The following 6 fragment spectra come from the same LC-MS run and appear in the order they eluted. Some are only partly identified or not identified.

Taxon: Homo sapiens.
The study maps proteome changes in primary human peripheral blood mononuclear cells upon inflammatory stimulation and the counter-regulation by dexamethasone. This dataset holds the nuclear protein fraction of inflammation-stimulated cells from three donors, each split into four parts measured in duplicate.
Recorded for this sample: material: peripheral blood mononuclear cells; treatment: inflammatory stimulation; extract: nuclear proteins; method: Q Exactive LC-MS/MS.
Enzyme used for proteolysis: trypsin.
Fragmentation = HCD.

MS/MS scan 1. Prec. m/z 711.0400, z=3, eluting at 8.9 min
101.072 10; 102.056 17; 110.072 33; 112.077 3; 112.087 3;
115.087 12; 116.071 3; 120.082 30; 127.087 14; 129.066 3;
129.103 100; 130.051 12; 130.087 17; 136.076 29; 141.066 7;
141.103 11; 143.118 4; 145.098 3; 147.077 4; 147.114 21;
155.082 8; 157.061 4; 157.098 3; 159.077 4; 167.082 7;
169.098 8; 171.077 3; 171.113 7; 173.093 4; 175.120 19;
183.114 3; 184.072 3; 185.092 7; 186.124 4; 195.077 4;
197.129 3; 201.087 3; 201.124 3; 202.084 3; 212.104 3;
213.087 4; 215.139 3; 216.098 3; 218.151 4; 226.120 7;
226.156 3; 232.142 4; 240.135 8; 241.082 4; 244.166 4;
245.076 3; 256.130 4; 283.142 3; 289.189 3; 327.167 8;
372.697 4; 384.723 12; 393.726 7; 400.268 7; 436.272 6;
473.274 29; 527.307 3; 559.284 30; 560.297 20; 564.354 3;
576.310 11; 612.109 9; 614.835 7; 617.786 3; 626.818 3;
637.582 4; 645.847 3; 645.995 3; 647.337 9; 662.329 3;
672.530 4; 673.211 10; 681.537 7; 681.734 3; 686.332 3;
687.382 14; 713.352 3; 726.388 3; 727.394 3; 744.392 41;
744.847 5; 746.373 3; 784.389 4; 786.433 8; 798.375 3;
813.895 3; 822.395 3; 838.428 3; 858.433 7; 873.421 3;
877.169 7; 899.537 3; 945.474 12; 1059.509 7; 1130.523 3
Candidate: SRVTDKVLTANSNPSSPSAAK at M+1
Certainty: 0.80
Close rivals: SRVTDKVLTAN[Deamidated]SNPSSPSAAK (confidence 0.10)
Taxon: Homo sapiens
Observed mass: 2130.098 Da (M+1 peak)
Annotated peaks, assuming the first:
- 147.114: y1
- 218.151: y2
- 289.189: y3
- 145.098: y3²⁺
- 473.274: y5
- 560.297: y6
- 647.337: y7
- 744.392: y8
- 372.697: y8²⁺
- 858.433: y9
- 945.474: y10
- 1059.509: y11
- 559.284: b5
- 687.382: b6
- 393.726: b7²⁺
- 899.537: b8
- 129.103: y1-H2O
- 130.087: y1-NH3
- 201.124: y2-NH3
- 726.388: y8-H2O
- 384.723: b7-H2O²⁺
- 527.307: b10-H2O²⁺
- 256.130: int(PSA)
- 327.167: int(PSAA)
- 112.087: immonium R-NH3
- 727.394: y8-H2O iso1

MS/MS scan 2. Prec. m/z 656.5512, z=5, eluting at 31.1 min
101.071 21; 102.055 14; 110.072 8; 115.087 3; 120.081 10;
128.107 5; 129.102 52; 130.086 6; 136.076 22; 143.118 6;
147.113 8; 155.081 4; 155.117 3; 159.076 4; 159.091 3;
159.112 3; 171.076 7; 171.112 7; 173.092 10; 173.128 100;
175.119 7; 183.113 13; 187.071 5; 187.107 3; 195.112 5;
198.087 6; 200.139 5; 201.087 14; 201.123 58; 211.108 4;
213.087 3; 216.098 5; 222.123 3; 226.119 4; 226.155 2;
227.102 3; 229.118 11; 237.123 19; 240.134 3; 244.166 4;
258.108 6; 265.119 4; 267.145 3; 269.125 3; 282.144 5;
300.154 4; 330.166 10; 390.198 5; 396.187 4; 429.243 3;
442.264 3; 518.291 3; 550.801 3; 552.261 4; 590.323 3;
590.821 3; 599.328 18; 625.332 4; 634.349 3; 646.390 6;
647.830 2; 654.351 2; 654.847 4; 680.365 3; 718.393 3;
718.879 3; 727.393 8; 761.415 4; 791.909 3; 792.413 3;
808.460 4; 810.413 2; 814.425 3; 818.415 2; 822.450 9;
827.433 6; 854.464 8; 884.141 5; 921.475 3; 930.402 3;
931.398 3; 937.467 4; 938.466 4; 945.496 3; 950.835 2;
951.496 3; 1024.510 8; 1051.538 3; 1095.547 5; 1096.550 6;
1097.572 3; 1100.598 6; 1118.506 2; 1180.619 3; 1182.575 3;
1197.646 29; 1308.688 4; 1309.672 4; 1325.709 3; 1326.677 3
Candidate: TVEVAEGEAVRTPQSVTAKQPPEIDKKNEK
Certainty: 0.90
Modifications: none
Elemental formula: C140H236N40O50
Calculated monoisotopic mass: 3277.7154 Da
Mass error: +1.3 ppm
Matched intensity: 70%
Taxon: Homo sapiens
Observed mass: 3277.720 Da
Residues the ladder does not order: T1-V2, A5-E6, G7-V16, T17-K19, P22-I24, N28-E29
Annotated peaks:
- 147.113: y1
- 390.198: y3
- 518.291: y4
- 646.390: y5
- 761.415: y6
- 1100.598: y9
- 550.801: y9²⁺
- 1197.646: y10
- 599.328: y10²⁺
- 1325.709: y11
- 884.141: y24³⁺
- 950.835: y26³⁺
- 201.123: b2
- 330.166: b3
- 827.433: b16²⁺
- 129.102: y1-H2O
- 130.086: y1-NH3
- 429.243: y7-NH3²⁺
- 1180.619: y10-NH3
- 590.323: y10-H2O²⁺
- 1308.688: y11-NH3
- 654.351: y11-H2O²⁺
- 654.847: y11-NH3²⁺
- 718.393: y12-H2O²⁺
- 854.464: y15-NH3²⁺
- 183.113: b2-H2O
- 818.415: b16-H2O²⁺
- 173.128: a2
- 143.118: int(VA-CO)
- 155.081: int(TA-H2O)
- 159.076: int(EG-CO)
- 159.112: int(SV-CO)
- 171.112: int(VA)
- 173.092: int(TA)
- 187.071: int(EG)
- 187.107: int(SV)
- 195.112: int(PP)
- 198.087: int(QS-H2O)
- 200.139: int(AK)
- 201.087: int(AE)
- 211.108: int(VE-H2O)
- 216.098: int(QS)
- 226.119: int(PQ)
- 227.102: int(PE)
- 229.118: int(VE)
- 258.108: int(AEG)
- 282.144: int(EVA-H2O)
- 300.154: int(EVA)
- 680.365: int(PPEIDK)
- 101.071: immonium Q
- 102.055: immonium E
- 590.821: y10-H2O²⁺ iso1

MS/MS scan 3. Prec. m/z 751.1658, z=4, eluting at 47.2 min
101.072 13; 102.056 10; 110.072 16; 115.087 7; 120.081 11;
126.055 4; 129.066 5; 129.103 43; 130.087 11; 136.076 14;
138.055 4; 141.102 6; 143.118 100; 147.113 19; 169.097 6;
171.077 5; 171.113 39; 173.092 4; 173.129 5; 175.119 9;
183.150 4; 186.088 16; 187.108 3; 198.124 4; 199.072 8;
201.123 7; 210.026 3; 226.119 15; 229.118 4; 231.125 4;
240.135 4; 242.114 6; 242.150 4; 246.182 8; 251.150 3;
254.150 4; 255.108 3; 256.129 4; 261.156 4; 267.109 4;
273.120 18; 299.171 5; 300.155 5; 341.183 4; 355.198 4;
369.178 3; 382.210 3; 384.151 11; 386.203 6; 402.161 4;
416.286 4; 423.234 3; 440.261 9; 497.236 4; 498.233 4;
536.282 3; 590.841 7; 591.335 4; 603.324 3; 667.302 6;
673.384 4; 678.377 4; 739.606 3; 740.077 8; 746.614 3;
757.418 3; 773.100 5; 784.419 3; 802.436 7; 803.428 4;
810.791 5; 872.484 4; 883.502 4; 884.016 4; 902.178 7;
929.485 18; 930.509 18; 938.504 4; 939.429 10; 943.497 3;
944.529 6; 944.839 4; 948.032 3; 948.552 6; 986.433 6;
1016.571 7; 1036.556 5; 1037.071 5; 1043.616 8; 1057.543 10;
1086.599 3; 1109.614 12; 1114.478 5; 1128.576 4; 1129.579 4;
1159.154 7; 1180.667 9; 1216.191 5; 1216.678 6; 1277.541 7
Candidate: AVESGQLVSVHEKESIKHLKEEQGLVK
Certainty: 0.99
Modifications: none
Elemental formula: C131H221N37O43
Calculated monoisotopic mass: 3000.6244 Da
Mass error: +3.2 ppm
Matched intensity: 61%
Taxon: Homo sapiens
Observed mass: 3000.634 Da
Residues the ladder does not order: A1-V2, G5-Q6, S9-V10, K13-K17, E22-Q23, G24-L25
Annotated peaks:
- 147.113: y1
- 246.182: y2
- 416.286: y4
- 673.384: y6
- 802.436: y7
- 930.509: y8
- 1043.616: y9
- 1180.667: y10
- 590.841: y10²⁺
- 883.502: y15²⁺
- 948.032: y16²⁺
- 1016.571: y17²⁺
- 1109.614: y19²⁺
- 740.077: y19³⁺
- 1159.154: y20²⁺
- 773.100: y20³⁺
- 810.791: y21³⁺
- 872.484: y23³⁺
- 944.529: y25³⁺
- 171.113: b2
- 300.155: b3
- 784.419: b8
- 1036.556: b19²⁺
- 129.103: y1-H2O
- 130.087: y1-NH3
- 369.178: b4-H2O
- 143.118: a2
- 169.097: int(VS-H2O)
- 173.129: int(SI-CO)
- 186.088: int(GQ)
- 187.108: int(VS)
- 201.123: int(SI)
- 229.118: int(VE)
- 242.150: int(QL)
- 251.150: int(HL)
- 255.108: int(SGQ-H2O)
- 267.109: int(HE)
- 273.120: int(SGQ)
- 299.171: int(GQL)
- 386.203: int(SGQL)
- 402.161: int(ESGQ)
- 423.234: int(VSVH)
- 101.072: immonium Q
- 102.056: immonium E
- 110.072: immonium H

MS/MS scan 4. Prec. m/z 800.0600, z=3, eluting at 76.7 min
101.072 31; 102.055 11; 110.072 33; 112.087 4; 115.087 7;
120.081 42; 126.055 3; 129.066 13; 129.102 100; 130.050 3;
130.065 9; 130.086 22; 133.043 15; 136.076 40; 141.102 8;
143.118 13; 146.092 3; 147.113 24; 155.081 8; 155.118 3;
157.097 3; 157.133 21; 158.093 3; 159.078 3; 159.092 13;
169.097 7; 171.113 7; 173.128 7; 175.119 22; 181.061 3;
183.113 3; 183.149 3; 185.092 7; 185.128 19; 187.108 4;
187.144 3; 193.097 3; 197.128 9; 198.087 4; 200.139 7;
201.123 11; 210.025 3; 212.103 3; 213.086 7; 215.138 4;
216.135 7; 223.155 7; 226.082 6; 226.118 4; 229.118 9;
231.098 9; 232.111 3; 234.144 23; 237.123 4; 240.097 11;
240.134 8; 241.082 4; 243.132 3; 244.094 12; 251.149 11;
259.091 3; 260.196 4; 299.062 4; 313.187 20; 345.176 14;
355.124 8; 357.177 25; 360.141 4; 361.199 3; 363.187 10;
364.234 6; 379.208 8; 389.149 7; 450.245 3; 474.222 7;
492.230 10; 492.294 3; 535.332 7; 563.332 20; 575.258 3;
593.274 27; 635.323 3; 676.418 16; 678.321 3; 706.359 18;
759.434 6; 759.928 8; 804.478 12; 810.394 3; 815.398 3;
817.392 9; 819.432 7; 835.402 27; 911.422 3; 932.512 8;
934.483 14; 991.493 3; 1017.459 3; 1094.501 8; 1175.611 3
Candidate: LAQIHIQQQDQC[Carbamidomethyl]VEITEESK at M+1
Certainty: 0.65
Close rivals: LAQIHIQQQDQ[Deamidated]C[Carbamidomethyl]VEITEESK (confidence 0.15); another sequence or form (confidence 0.20)
Taxon: Homo sapiens
Observed mass: 2397.158 Da (M+1 peak)
Annotated peaks, assuming the first:
- 147.113: y1
- 234.144: y2
- 363.187: y3
- 492.230: y4
- 593.274: y5
- 706.359: y6
- 835.402: y7
- 1094.501: y9
- 185.128: b2
- 313.187: b3
- 563.332: b5
- 676.418: b6
- 804.478: b7
- 1175.611: b10
- 129.102: y1-H2O
- 130.086: y1-NH3
- 216.135: y2-H2O
- 345.176: y3-H2O
- 474.222: y4-H2O
- 817.392: y7-H2O
- 157.133: a2
- 535.332: a5
- 360.141: int(TEE)
- 364.234: int(IHI)
- 379.208: int(QIH)
- 389.149: int(C[Carbamidomethyl]VE)
- 450.245: int(AQIH)
- 492.294: int(QIHI)
- 101.072: immonium Q
- 102.055: immonium E
- 110.072: immonium H
- 133.043: immonium C(cam)

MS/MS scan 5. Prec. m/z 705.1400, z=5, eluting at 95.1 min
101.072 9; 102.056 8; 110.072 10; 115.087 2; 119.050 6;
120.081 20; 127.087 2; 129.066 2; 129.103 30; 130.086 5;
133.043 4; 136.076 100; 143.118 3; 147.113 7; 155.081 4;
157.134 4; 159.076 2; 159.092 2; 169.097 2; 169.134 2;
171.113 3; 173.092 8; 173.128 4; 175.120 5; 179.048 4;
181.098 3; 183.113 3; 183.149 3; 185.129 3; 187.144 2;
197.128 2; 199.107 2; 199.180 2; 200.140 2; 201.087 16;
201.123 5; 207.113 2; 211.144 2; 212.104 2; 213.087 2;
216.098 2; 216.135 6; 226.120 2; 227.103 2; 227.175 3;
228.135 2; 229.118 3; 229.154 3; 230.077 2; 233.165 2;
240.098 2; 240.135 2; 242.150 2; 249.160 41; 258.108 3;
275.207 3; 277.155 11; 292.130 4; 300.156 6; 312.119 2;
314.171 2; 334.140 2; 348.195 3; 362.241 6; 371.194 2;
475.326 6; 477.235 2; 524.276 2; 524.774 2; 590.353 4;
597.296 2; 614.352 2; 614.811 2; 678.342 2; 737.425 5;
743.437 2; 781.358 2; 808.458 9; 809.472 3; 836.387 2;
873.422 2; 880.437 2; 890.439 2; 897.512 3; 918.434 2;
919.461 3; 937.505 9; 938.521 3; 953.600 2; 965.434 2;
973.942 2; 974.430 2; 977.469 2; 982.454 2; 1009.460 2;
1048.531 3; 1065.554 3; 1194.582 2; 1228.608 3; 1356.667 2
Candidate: YLAEVAC[Carbamidomethyl]GDDRKQTIDNSQGAYQEAFDISKK at M+1
Certainty: 0.90
Modifications: carbamidomethylation on C7
Elemental formula: C150H234N42O54S
Calculated monoisotopic mass: 3519.6576 Da
Matched intensity: 76%
Taxon: Homo sapiens
Observed mass: 3520.664 Da (M+1 peak)
Residues the ladder does not order: Y1-L2, A6-D16, N17-Q19, G20-A21
Annotated peaks:
- 147.113: y1
- 275.207: y2
- 362.241: y3
- 475.326: y4
- 590.353: y5
- 737.425: y6
- 808.458: y7
- 937.505: y8
- 1065.554: y9
- 1228.608: y10
- 614.811: y10²⁺
- 1356.667: y12
- 982.454: y26³⁺
- 277.155: b2
- 348.195: b3
- 477.235: b4
- 918.434: b16²⁺
- 129.103: y1-H2O
- 130.086: y1-NH3
- 1048.531: y9-NH3
- 524.276: y9-H2O²⁺
- 524.774: y9-NH3²⁺
- 249.160: a2
- 129.066: int(GA)
- 143.118: int(VA-CO)
- 157.134: int(LA-CO)
- 171.113: int(VA)
- 173.092: int(AE-CO)
- 173.128: int(IS-CO)
- 183.113: int(IS-H2O)
- 185.129: int(LA)
- 201.087: int(AE)
- 201.123: int(IS)
- 216.098: int(SQ)
- 216.135: int(SK)
- 229.118: int(EV)
- 230.077: int(DN)
- 240.098: int(QE-H2O)
- 258.108: int(QE)
- 292.130: int(YQ)
- 300.156: int(AEV)
- 314.171: int(LAE)
- 334.140: int(AFD)
- 371.194: int(AEVA)
- 101.072: immonium Q
- 102.056: immonium E
- 120.081: immonium F
- 133.043: immonium C(cam)
- 136.076: immonium Y

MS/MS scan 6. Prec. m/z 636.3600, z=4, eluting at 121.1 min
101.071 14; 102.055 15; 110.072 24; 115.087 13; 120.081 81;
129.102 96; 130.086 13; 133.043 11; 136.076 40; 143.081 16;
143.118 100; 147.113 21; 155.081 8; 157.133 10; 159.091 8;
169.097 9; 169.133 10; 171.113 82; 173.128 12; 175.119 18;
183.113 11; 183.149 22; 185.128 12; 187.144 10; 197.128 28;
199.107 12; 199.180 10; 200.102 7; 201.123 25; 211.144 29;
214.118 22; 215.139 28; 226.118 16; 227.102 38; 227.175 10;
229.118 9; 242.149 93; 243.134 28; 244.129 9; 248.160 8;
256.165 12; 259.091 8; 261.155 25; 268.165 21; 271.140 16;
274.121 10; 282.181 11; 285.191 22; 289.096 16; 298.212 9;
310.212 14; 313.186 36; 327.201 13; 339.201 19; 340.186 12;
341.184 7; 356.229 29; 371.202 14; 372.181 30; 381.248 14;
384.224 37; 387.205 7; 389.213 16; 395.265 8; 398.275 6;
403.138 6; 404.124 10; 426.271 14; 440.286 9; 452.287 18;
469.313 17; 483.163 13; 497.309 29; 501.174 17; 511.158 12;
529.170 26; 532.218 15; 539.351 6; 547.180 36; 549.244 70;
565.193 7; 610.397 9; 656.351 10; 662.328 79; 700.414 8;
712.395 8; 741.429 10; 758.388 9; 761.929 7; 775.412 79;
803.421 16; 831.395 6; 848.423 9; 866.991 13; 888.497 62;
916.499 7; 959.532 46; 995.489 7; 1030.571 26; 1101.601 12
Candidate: IEEVPELPLVVEDKVEGYKKTK
Certainty: 0.90
Modifications: none
Elemental formula: C116H192N26O37
Calculated monoisotopic mass: 2541.3942 Da
Mass error: +6.6 ppm
Matched intensity: 19%
Taxon: Homo sapiens
Observed mass: 2541.411 Da
Residues the ladder does not order: I1-E2, V4-L7, P8-L9, V11-E16, G17-K20
Annotated peaks:
- 147.113: y1
- 248.160: y2
- 242.149: y6³⁺
- 712.395: y12²⁺
- 761.929: y13²⁺
- 866.991: y15²⁺
- 243.134: b2
- 372.181: b3
- 129.102: y1-H2O
- 130.086: y1-NH3
- 1101.601: b10-H2O
- 215.139: a2
- 102.055: immonium E
- 136.076: immonium Y